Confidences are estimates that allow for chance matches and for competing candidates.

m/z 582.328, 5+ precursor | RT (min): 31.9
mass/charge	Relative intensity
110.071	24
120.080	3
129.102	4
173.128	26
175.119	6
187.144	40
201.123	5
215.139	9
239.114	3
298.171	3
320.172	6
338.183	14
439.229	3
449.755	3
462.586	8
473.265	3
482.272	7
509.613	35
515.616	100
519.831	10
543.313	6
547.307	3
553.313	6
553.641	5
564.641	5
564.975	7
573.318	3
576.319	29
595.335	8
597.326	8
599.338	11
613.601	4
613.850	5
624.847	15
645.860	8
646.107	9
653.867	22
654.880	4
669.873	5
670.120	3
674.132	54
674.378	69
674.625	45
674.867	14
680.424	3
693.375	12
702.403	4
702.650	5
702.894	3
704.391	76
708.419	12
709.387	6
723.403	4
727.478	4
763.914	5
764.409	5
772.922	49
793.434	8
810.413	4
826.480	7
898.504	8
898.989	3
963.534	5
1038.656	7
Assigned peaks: 175.119 y1, 543.313 y9^2, 624.847 y10^2, 693.375 y11^2, 462.586 y11^3, 793.434 y13^2, 898.504 y15^2, 599.338 y15^3, 215.139 b2, 187.144 a2, 110.071 Imm-H
Sequences that fit:
1) TILEEREKLPLSIHYSTPAWLVRR (confidence 90%)
Modified residues: none | Theoretical neutral mass: 2906.6130 Da | Explained intensity: 17% | Cleavages seen: 7 of 23 | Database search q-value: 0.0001 | Order not shown by the fragments: T1-I2, L3-L9, P10-L11, S12-I13, S16-R23

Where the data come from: Source species: Akkermansia muciniphila ATCC BAA-835. Sample details: strain: MucT (ATCC BAA-835); material: cells; medium: basal medium; treatment: vehicle control; time: 21 h. The digestion used trypsin. The spectra come from Orbitrap Exploris 480, and fragmentation was by HCD.